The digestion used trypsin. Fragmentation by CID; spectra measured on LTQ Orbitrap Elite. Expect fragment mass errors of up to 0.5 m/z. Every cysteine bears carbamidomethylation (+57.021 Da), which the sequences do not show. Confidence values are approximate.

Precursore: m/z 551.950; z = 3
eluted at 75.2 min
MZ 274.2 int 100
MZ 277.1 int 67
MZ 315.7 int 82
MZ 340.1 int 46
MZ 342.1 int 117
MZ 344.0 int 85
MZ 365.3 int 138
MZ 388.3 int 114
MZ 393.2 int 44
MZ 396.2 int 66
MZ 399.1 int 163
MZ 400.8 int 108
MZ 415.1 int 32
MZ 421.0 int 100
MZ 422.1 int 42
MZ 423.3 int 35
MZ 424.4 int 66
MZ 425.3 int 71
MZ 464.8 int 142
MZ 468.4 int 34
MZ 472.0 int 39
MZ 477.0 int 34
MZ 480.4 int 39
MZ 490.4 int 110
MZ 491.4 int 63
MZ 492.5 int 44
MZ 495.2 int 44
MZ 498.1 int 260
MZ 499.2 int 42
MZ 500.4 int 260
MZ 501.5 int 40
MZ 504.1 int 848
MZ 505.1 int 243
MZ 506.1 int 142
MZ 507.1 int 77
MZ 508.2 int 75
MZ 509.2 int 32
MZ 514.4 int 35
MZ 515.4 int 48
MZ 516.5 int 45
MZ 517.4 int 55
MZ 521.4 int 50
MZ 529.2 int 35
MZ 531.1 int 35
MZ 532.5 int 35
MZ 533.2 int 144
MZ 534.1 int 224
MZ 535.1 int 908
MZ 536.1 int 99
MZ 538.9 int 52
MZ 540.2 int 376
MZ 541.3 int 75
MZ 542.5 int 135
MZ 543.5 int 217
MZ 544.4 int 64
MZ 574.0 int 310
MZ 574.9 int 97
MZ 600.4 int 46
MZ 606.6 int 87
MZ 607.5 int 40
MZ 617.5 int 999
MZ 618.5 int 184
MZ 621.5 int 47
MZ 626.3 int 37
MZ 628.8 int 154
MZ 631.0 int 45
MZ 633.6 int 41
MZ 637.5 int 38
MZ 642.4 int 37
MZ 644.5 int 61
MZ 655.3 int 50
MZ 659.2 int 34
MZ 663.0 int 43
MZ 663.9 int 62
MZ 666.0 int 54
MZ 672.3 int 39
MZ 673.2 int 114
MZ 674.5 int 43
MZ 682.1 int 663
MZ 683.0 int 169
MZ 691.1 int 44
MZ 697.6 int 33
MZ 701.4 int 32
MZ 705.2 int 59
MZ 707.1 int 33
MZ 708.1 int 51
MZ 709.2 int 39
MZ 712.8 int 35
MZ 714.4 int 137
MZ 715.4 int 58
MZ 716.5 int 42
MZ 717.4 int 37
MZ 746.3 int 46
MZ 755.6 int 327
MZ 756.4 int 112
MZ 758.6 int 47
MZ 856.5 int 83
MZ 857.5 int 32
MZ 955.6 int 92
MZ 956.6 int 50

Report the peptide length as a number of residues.
15 amino acid residues.

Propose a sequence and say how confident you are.
GSFESFAQAVRDIAR - high, 99%

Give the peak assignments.
315.7: y5++, 365.3: y6++ +V, 400.8: y7++ +A, 464.8: y8++ +Q, 500.4: y9++ +A, 574.0: y10++ +F, 617.5: y11++ +S, 682.1: y12++ +E, 755.6: y13++ +F, 533.2: y14+++ +S, 421.0: b4+, 655.3: b6+ +SF, 274.2: b3-H2O+, 504.1: y13+++ or b10-H2O++

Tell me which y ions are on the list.
y5, y6, y7, y8, y9, y10, y11, y12, y13 and y14.